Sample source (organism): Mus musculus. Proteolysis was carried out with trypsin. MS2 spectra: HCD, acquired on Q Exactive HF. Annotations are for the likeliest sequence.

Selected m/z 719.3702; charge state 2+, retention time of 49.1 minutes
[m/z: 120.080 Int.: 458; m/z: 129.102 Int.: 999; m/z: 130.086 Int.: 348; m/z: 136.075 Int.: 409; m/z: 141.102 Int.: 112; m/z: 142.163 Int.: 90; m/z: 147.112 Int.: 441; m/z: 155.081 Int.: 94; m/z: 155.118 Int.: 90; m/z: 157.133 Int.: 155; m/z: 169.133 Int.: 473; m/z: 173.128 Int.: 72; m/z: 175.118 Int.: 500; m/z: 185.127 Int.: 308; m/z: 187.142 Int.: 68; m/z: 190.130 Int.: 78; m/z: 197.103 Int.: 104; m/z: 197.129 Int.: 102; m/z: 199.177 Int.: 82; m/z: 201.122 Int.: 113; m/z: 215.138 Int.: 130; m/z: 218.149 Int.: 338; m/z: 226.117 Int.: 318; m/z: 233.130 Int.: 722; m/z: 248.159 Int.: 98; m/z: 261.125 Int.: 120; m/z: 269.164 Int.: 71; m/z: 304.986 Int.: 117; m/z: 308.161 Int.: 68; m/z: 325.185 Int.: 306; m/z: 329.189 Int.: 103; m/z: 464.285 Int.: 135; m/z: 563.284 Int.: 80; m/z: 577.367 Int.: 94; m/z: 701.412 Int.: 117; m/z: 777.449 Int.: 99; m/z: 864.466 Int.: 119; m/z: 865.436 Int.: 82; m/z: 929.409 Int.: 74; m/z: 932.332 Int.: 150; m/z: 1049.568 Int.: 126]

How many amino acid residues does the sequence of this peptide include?
13 residues long.

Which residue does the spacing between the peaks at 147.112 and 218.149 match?
Spacing 71.037 -> alanine (A), residue mass 71.037.

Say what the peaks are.
y1 +K = 147.11, y2 +A = 218.15, y4 +FV = 464.29, y5 +L = 577.37, y7 +AE = 777.45, y10 +GQS = 1049.57, b2 +M(+15.99)L = 261.13, y1-H2O = 129.10, y1-NH3 = 130.09, y2-NH3 = 201.12, b2-CH4SO = 197.13, b3-CH4SO = 325.19, a2 = 233.13, imm(F) = 120.08

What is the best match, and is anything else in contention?
M(+15.99)LQGQSAELFVAK (prob. 99%)